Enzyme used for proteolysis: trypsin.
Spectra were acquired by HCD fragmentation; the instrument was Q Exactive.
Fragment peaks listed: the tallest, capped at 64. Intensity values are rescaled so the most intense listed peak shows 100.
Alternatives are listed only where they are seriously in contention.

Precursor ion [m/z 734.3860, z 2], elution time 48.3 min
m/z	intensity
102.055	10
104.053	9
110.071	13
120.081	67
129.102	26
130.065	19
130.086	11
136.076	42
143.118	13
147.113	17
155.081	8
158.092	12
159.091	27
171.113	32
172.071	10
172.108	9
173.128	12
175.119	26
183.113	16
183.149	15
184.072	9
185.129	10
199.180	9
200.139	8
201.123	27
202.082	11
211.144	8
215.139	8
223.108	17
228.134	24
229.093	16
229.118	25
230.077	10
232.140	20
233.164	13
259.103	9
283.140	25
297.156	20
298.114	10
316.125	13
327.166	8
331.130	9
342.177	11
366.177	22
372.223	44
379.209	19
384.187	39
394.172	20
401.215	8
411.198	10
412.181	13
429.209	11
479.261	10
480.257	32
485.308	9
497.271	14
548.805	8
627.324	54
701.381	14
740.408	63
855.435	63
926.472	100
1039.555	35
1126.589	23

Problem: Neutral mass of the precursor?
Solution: Neutral mass: 1466.757 Da; formula: (m/z − 1.00728) × 2.

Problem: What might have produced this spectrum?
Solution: {"LGGNSLADIFTFGR": "99%"}

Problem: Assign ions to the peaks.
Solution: 926.472 y8, 120.081 immonium F, 855.435 y7, 740.408 y6, 627.324 y5, 1039.555 y9, 480.257 y4, 171.113 b2, 201.123 internal SL, 175.119 y1, 229.118 internal DI, 228.134 b3, 1126.589 y10, 232.140 y2, 379.209 y3, 229.093 internal GGN, 183.113 internal SL-H2O, 412.181 b5-NH3, 316.125 internal GGNS, 143.118 a2, 173.128 internal SL-CO, 158.092 y1-NH3, 342.177 b4, 429.209 b5, 202.082 internal NS, 172.071 internal GN, 411.198 b5-H2O, 185.129 internal LA, 259.103 internal GNS, 184.072 internal NS-H2O, 200.139 a3, 401.215 a5

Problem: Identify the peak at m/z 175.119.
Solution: The ion observed at m/z 175.119 is y1. It represents the last residue (R), charge 1+.

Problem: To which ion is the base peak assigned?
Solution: Assignment for m/z 926.472: y8, i.e. the last 8 residues (ADIFTFGR), charge 1+.